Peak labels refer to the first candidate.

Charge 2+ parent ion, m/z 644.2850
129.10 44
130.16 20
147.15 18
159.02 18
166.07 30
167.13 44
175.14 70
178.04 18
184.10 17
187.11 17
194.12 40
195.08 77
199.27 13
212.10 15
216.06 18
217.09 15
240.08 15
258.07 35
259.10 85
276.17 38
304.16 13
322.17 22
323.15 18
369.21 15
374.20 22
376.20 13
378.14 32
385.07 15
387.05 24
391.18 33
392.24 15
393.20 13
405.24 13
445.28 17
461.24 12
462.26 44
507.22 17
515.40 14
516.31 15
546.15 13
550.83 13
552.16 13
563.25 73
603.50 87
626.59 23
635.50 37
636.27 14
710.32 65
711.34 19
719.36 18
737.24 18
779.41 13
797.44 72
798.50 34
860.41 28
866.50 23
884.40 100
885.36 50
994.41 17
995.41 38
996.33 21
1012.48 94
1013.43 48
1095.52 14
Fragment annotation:
  175.14 y1
  258.07 b2-H2O
  259.10 b2-NH3
  276.17 b2
  304.16 y2
  374.20 y3-NH3
  376.20 a3
  387.05 b3-NH3
  391.18 y3
  445.28 y4-NH3
  462.26 y4
  563.25 y5
  635.50 prec-H2O^2+
  710.32 y6
  711.34 y6 isotope
  779.41 y7-H2O
  797.44 y7
  798.50 y7 isotope
  884.40 y8
  885.36 y8 isotope
  1012.48 y9
  1013.43 y9 isotope
  1095.52 b10-H2O
Peptide: QM[+15.9949]QSSFTASER
Chance of being right: 99%
Modified residues: oxidation on M2
Molecular formula: C51H82N16O21S
Monoisotopic mass: 1286.5561 Da
Intensity explained: 52%
Source protein: Kinectin (Ktn1, Q61595)
Taxon: Mus musculus
Neutral mass: 1286.555 Da

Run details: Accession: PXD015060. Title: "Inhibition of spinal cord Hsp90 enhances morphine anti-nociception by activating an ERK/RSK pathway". Organism: Mus musculus. Recorded for this sample: material: spinal cord lysate; extract: SDS-PAGE gel slice, in-gel trypsin digest. The instrument used was Orbitrap Fusion Lumos. The fragment scans are low resolution (about ±0.5 m/z).